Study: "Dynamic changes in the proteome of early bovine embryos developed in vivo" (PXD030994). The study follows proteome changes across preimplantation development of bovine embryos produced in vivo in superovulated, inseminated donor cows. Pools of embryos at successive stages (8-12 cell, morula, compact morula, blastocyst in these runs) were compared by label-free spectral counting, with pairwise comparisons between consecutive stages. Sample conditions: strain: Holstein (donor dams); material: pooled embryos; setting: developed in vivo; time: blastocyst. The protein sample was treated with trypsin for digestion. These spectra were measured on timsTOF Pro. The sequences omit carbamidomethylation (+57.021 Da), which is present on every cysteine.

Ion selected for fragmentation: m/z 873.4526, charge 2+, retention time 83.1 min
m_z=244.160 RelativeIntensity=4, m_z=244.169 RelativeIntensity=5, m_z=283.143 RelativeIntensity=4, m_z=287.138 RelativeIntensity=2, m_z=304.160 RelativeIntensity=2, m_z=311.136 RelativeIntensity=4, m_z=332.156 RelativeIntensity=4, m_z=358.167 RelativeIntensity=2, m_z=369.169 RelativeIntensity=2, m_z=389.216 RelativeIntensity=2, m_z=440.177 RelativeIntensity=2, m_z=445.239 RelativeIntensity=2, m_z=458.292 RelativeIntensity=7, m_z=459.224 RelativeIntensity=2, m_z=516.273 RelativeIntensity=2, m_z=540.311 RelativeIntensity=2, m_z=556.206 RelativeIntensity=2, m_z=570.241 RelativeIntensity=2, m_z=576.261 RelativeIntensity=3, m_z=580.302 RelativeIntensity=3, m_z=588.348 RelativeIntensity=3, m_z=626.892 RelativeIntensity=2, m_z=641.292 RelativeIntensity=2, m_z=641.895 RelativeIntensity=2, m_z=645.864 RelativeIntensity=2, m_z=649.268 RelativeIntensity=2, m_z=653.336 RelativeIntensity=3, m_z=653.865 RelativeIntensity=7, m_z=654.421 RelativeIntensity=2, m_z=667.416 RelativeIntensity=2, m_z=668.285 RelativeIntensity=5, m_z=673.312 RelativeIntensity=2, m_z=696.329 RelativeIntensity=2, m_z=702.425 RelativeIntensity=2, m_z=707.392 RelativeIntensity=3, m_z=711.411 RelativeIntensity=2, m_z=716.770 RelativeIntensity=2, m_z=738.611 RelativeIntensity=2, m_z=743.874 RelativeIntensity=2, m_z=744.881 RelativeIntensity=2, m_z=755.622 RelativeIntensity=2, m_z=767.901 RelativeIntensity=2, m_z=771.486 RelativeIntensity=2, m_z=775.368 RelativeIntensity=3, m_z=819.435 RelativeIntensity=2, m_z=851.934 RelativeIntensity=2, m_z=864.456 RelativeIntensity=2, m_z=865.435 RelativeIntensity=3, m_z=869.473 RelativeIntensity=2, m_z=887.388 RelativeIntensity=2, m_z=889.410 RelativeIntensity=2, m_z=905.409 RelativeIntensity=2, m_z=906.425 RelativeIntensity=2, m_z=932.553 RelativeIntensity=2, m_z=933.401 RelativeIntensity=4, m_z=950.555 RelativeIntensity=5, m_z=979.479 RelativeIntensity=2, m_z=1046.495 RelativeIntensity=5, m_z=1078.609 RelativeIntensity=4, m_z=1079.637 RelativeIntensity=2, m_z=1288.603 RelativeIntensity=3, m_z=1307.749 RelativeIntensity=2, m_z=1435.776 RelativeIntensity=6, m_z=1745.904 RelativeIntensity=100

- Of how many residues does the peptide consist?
  Its length is 14 residues.

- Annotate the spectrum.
  244.160 = y2, 283.143 = a2, 311.136 = b2, 440.177 = b3, 458.292 = y4, 653.865 = y11++, 668.285 = b5, 864.456 = precursor-H2O++, 905.409 = a7, 932.553 = y8-H2O, 933.401 = b7, 950.555 = y8, 1046.495 = b8, 1078.609 = y9, 1288.603 = b10, 1435.776 = y12, 1745.904 = precursor

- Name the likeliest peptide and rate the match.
  FYEDLQHLLEITPK
Reliability: confident, 99%

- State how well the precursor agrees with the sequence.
  We calculate m/z 873.4591, so the error is -7.4 ppm.

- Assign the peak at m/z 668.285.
  m/z 668.285 = b5; the first 5 residues (FYEDL), charge 1+.